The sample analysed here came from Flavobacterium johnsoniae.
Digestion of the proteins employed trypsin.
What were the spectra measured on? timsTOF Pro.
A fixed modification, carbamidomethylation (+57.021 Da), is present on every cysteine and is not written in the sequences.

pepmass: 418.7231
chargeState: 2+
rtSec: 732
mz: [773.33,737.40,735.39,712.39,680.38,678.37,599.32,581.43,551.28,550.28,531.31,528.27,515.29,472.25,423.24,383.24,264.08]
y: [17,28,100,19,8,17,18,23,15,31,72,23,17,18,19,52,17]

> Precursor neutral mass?
Multiplying (m/z − 1.00728) by 2 gives a neutral mass of 835.432 Da.

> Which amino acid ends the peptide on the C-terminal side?
Residue: lysine (K).

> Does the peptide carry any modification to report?
Modifications to report: none.

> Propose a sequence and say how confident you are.
1. TGFMRPK (0.90)

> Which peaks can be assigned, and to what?
y4 531.31 | y5 678.37 | y6 735.39 | y3-NH3 383.24

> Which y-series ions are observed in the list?
y4, y5 and y6.

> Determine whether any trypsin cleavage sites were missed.
None were missed.